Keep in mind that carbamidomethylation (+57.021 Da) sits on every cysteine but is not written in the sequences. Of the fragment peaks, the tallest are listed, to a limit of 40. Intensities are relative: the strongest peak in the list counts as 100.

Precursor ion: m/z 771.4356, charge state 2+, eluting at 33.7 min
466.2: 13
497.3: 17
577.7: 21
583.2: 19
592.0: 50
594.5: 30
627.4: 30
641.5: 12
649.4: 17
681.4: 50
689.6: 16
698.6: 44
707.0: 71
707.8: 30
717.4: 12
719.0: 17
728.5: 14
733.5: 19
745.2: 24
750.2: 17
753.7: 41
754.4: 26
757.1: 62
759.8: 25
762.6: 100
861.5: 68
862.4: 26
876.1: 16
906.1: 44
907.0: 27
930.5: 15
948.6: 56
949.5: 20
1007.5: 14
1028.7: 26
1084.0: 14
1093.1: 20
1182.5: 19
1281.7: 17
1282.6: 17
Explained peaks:
497.3 → y4
594.5 → y5
681.4 → y6
707.0 → y12++
649.4 → b5
861.5 → b7
948.6 → b8
1182.5 → b10
592.0 → b10++
1281.7 → b11
641.5 → b11++
698.6 → b12++
930.5 → b8-H2O
1028.7 → b9-NH3
762.6 → prec-H2O++
862.4 → b7 M+1
949.5 → b8 M+1
1282.6 → b11 M+1
Suggested sequence: ERYTVLVSPHVNK
Estimated confidence: 99%
Theoretical neutral mass: 1540.8362 Da | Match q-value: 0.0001 | Residues the ladder does not order: R2-V5, L6-V7

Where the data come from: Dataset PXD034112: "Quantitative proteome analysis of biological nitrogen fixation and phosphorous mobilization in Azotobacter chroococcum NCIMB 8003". Experimental condition: organism: Azotobacter chroococcum; strain: NCIMB 8003; material: cells. Protease: trypsin. The measurements used Orbitrap Fusion as the mass spectrometer and CID for fragmentation. MS2 resolution: low (0.5 m/z tolerance).